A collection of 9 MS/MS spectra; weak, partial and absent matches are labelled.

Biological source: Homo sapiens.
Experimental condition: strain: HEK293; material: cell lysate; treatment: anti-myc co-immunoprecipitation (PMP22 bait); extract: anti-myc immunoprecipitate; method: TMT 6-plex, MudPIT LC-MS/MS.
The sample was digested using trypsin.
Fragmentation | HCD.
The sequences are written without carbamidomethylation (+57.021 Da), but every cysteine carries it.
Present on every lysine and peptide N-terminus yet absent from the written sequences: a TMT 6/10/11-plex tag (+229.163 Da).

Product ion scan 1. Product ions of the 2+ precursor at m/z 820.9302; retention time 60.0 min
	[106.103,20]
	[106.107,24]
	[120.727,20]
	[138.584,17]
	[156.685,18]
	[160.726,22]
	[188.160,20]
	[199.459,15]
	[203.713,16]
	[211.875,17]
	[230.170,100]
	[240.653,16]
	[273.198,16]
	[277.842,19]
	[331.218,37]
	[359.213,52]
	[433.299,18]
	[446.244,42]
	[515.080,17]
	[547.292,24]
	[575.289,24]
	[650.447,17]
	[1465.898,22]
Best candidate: ESEPGSSASFGK
How sure: fairly high, 90%
Source protein: mRNA-capping enzyme (RNGTT, O60942); Protein's organism: Homo sapiens
Peaks accounted for:
- 230.17: tag ion
- 331.22: a1+
- 359.21: b1+
- 433.30: y2+
- 446.24: b2+
- 547.29: a3+
- 575.29: b3+

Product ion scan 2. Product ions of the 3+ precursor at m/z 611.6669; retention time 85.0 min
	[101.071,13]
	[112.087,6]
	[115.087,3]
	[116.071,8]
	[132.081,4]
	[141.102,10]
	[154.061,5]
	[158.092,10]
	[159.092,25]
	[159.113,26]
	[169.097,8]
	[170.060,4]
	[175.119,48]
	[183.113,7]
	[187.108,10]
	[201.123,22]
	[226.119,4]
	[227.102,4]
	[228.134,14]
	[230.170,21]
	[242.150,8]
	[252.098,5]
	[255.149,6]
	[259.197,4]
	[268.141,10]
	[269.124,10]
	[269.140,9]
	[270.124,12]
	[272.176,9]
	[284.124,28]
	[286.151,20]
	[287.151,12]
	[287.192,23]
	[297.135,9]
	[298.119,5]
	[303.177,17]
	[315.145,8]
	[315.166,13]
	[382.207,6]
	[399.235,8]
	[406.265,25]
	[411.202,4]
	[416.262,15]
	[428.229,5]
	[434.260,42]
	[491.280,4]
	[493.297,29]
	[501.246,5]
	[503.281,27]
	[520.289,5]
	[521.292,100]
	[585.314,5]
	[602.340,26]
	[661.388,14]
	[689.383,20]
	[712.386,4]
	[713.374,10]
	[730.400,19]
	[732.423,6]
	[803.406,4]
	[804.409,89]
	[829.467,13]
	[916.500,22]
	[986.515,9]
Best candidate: GFSPADISVQWLQR
How sure: high, 99%
Peaks accounted for:
- 101.07: imm. Q
- 112.09: imm. R-NH3
- 141.10: internal PA-CO
- 158.09: y1-NH3+
- 159.09: imm. W
- 159.11: internal SV-CO
- 169.10: internal PA
- 175.12: y1+
- 183.11: internal IS-H2O
- 187.11: internal SV
- 201.12: internal IS
- 228.13: internal VQ
- 230.17: tag ion
- 242.15: internal LQ
- 259.20: a1+
- 284.12: internal PAD
- 286.15: y2-NH3+
- 287.15: internal QW-CO
- 287.19: b1+
- 303.18: y2+
- 315.15: internal QW
- 315.17: internal SVQ
- 399.24: y3-NH3+
- 406.27: a2+
- 416.26: y3+
- 428.23: internal QWL
- 434.26: b2+
- 493.30: a3+
- 501.25: internal SVQW
- 503.28: b3-H2O+
- 521.29: b3+
- 585.31: y4-NH3+
- 602.34: y4+
- 661.39: a5+
- 689.38: b5+
- 713.37: y5-NH3+
- 730.40: y5+
- 804.41: b6+
- 829.47: y6+
- 916.50: y7+
- 986.52: b8-H2O+

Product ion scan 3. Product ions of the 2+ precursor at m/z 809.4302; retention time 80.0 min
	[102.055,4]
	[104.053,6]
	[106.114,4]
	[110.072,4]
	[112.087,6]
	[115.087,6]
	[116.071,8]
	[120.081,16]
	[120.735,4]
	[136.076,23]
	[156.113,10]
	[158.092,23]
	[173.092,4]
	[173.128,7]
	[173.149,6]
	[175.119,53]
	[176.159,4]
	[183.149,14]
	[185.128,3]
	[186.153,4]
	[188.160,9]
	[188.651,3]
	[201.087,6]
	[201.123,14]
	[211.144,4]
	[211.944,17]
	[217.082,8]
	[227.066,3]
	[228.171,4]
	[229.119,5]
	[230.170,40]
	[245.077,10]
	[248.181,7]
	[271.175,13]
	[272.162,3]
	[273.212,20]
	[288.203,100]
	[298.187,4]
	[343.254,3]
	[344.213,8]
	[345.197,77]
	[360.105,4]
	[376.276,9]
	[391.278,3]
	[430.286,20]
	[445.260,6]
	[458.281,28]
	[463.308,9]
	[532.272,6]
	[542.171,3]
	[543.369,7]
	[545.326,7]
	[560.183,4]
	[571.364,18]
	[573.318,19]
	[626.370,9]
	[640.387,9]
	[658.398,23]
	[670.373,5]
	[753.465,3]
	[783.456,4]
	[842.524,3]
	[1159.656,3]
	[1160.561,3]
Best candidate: DIISIAEDEDLR
How sure: high, 99%
Source protein: X-ray repair cross-complementing protein 6 (XRCC6, P12956); Protein's organism: Homo sapiens
Peaks accounted for:
- 102.06: imm. E
- 112.09: imm. R-NH3
- 158.09: y1-NH3+
- 173.09: internal AE-CO
- 173.13: internal IS-CO
- 175.12: y1+
- 185.13: internal IA
- 201.09: internal AE
- 201.12: internal IS
- 217.08: internal ED-CO
- 227.07: internal ED-H2O
- 229.12: internal DL
- 230.17: tag ion
- 245.08: internal ED
- 271.18: y2-NH3+
- 272.16: internal SIA
- 288.20: y2+
- 345.20: b1+
- 360.11: internal DED
- 430.29: a2+
- 458.28: b2+
- 532.27: y4+
- 543.37: a3+
- 571.36: b3+
- 640.39: b4-H2O+
- 658.40: b4+
- 753.47: b5-H2O+
- 842.52: b6+

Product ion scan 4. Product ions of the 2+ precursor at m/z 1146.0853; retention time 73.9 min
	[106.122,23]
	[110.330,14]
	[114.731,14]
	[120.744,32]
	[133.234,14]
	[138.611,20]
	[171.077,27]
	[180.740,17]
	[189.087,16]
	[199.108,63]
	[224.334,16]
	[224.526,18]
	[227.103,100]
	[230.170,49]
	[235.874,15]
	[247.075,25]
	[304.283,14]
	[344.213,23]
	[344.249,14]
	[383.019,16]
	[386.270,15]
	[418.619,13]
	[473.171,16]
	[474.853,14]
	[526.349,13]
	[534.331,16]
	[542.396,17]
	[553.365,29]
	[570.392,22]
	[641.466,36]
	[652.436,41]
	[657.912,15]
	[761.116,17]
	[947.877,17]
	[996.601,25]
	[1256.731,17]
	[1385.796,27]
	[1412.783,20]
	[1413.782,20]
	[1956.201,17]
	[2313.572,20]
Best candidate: RLAVPTEVSTEVPEMDTST
How sure: low, 60%
Peaks accounted for:
- 189.09: y2-H2O+
- 230.17: tag ion
- 386.27: b1+
- 542.40: a3+
- 553.37: b3-NH3+
- 570.39: b3+
- 652.44: b4-NH3+
- 996.60: b7+
- 1412.78: b11+
- 1413.78: b11+ 13C

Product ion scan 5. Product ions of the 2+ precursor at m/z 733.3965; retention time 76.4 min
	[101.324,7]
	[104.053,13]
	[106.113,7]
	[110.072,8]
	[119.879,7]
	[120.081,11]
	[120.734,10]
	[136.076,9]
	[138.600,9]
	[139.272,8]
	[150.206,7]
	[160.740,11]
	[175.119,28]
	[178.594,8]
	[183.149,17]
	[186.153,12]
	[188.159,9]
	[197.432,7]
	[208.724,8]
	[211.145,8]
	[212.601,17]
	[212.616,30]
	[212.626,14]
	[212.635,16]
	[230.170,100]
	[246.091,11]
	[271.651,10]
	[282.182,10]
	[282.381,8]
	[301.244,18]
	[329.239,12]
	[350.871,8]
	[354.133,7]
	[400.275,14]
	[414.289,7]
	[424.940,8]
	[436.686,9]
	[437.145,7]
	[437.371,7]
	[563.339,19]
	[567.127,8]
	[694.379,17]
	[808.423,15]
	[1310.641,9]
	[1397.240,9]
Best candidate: VAYMNPIAMAR
How sure: high, 99%
Peaks accounted for:
- 104.05: imm. M
- 136.08: imm. Y
- 175.12: y1+
- 230.17: tag ion
- 282.18: internal PIA
- 301.24: a1+
- 329.24: b1+
- 400.28: b2+
- 563.34: b3+
- 694.38: b4+
- 808.42: b5+

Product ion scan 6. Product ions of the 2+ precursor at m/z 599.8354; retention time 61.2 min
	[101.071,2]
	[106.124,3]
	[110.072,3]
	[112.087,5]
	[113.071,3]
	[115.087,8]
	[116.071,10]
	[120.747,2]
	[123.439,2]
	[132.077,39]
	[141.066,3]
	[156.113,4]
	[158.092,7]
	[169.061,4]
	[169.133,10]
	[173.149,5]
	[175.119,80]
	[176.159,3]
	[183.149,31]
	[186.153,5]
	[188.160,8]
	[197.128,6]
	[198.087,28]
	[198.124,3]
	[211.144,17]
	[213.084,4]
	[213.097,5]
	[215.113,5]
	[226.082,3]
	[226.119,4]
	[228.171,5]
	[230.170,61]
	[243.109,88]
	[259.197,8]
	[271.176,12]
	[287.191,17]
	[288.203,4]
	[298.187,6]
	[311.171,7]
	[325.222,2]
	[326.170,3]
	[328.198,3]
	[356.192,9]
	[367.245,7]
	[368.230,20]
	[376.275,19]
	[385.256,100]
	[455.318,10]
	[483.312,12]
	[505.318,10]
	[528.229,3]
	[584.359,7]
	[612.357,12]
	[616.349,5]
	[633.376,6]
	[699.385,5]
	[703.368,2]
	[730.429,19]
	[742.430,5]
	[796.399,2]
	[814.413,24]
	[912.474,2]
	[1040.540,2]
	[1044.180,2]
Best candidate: GPVESDPLR
How sure: high, 99%
Source protein: Winged helix repair factor 1 (WHR1, P49842); Protein's organism: Homo sapiens
Peaks accounted for:
- 112.09: imm. R-NH3
- 158.09: y1-NH3+
- 175.12: y1+
- 230.17: tag ion
- 259.20: a1+
- 271.18: y2-NH3+
- 287.19: b1+
- 288.20: y2+
- 326.17: internal PVE
- 367.25: y3-H2O+
- 368.23: y3-NH3+
- 385.26: y3+
- 455.32: a3+
- 483.31: b3+
- 528.23: internal PVESD
- 584.36: a4+
- 612.36: b4+
- 699.39: b5+
- 796.40: b6-H2O+
- 814.41: b6+
- 912.47: y8+

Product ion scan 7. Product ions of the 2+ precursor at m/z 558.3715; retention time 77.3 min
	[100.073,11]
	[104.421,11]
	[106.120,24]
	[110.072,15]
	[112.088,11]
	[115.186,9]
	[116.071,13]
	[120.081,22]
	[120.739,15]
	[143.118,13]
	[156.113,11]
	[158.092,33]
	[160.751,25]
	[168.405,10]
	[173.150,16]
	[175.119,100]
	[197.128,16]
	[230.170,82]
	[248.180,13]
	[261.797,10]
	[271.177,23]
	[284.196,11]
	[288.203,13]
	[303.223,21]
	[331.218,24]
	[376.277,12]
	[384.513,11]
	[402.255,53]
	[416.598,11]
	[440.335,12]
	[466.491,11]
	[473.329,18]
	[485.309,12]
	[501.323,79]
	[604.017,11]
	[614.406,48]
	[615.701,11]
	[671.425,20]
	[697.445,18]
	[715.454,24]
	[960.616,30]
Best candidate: TAVLTLIR
How sure: high, 99%
Source protein: Transforming acidic coiled-coil-containing protein 1 (TACC1, O75410); Protein's organism: Homo sapiens
Peaks accounted for:
- 112.09: imm. R-NH3
- 158.09: y1-NH3+
- 175.12: y1+
- 230.17: tag ion
- 271.18: y2-NH3+
- 284.20: internal AVL
- 288.20: y2+
- 303.22: a1+
- 331.22: b1+
- 402.26: b2+
- 473.33: a3+
- 485.31: y4-NH3+
- 501.32: b3+
- 614.41: b4+
- 697.45: b5-H2O+
- 715.45: b5+

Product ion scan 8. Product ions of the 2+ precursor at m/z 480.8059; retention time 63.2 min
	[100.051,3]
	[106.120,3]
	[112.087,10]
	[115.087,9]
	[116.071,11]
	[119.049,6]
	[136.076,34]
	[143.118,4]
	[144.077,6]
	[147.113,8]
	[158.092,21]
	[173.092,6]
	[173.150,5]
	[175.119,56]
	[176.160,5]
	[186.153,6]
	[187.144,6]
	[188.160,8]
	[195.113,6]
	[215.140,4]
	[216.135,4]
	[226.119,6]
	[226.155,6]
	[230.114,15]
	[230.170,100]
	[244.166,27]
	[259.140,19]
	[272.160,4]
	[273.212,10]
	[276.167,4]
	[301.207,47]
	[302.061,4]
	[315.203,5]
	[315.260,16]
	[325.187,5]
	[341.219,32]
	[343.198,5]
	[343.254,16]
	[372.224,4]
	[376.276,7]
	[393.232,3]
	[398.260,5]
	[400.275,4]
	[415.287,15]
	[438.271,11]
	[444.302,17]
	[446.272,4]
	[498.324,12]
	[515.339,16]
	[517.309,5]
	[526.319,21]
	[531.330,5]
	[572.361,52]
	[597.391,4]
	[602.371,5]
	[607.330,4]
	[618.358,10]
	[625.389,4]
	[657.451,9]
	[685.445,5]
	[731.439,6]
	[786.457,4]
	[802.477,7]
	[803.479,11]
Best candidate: LTAGITR
How sure: high, 99%
Source protein: ATP-binding cassette sub-family A member 6 (ABCA6, Q8N139); Protein's organism: Homo sapiens
Peaks accounted for:
- 112.09: imm. R-NH3
- 158.09: y1-NH3+
- 175.12: y1+
- 230.11: internal TAG
- 230.17: tag ion
- 259.14: y2-NH3+
- 272.16: internal GIT
- 276.17: y2+
- 315.26: a1+
- 343.20: internal TAGI
- 343.25: b1+
- 372.22: y3-NH3+
- 444.30: b2+
- 446.27: y4+
- 515.34: b3+
- 517.31: y5+
- 572.36: b4+
- 618.36: y6+
- 657.45: a5+
- 685.45: b5+

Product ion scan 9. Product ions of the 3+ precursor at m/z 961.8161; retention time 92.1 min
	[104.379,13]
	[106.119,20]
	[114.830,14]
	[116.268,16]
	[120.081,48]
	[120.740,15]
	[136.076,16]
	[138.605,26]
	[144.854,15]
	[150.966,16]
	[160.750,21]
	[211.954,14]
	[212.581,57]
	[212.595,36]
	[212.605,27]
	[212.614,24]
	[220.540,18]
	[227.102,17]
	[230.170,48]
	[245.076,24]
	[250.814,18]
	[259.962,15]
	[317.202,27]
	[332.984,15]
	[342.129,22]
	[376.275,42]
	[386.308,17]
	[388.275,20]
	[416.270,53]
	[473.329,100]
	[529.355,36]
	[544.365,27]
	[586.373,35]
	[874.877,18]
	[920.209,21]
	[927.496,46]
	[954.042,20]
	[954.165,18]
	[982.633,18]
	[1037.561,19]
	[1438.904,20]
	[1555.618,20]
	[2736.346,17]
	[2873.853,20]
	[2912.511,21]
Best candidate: SVLGPEDFMDEEDLSEFGIAPK
How sure: fairly high, 90%
Source protein: G patch domain-containing protein 1 (GPATCH1, Q9BRR8); Protein's organism: Homo sapiens
Peaks accounted for:
- 120.08: imm. F
- 230.17: tag ion
- 317.20: b1+
- 342.13: internal PED
- 376.28: y1+
- 388.28: a2+
- 416.27: b2+
- 473.33: y2+
- 529.36: b3+
- 544.37: y3+
- 586.37: b4+
- 927.50: b7+